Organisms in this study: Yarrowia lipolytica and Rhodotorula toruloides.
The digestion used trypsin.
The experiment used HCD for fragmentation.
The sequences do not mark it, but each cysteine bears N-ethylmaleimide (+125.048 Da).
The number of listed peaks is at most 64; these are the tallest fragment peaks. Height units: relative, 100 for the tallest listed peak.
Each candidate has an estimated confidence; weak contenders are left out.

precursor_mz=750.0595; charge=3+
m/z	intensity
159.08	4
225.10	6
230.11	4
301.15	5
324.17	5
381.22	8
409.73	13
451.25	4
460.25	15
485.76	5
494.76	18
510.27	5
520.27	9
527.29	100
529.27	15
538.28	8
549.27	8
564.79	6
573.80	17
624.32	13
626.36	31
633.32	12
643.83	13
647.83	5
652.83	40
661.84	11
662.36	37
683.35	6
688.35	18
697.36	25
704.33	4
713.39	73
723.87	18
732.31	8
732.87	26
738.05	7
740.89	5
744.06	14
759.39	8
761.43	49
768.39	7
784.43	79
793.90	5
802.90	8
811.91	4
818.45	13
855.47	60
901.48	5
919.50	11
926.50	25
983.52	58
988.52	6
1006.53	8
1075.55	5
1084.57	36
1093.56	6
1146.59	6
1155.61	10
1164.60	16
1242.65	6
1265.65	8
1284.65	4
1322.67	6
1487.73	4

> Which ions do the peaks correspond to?
159.08 internal GT; 225.10 b2; 230.11 internal ATG; 301.15 internal ATGA; 324.17 b3; 381.22 b8++; 409.73 b9++; 451.25 b10-H2O++; 460.25 b10++; 494.76 b11-H2O++; 510.27 y5-NH3; 527.29 y5; 538.28 b12-H2O++; 549.27 b6; 573.80 b13-H2O++; 624.32 b14-H2O++; 626.36 y6; 633.32 b14++; 652.83 b15-H2O++; 661.84 b15++; 662.36 b7; 688.35 b16-H2O++; 697.36 b16++; 713.39 y7; 723.87 b17-H2O++; 732.87 b17++; 744.06 precursor-H2O+++; 759.39 b18-H2O++; 761.43 b8; 768.39 b18++; 784.43 y8; 802.90 b19-H2O++; 811.91 b19++; 818.45 b9; 855.47 y9; 901.48 b10-H2O; 919.50 b10; 926.50 y10; 983.52 y11; 988.52 b11-H2O; 1006.53 b11; 1075.55 b12-H2O; 1084.57 y12; 1093.56 b12; 1146.59 b13-H2O; 1155.61 y13; 1164.60 b13; 1242.65 y14; 1265.65 b14; 1322.67 b15; 1487.73 y17

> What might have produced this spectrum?
1) HSVGPALVGTSSATGAAASVPTGPR [almost certain, 99%]

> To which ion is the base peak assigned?
What appears at m/z 527.29 is y5, namely the last 5 residues (PTGPR), charge 1+.

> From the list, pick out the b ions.
b2, b3, b6, b7, b8, b9, b10, b11, b12, b13, b14, b15, b16, b17, b18 and b19.

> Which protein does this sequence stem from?
FGENESH: predicted gene_9.175 protein (FGENESH: predicted gene_9.175, A0A0K3CJ51, Rhodotorula toruloides), residues 257 to 281 (not unique: other genes encoding it, 1).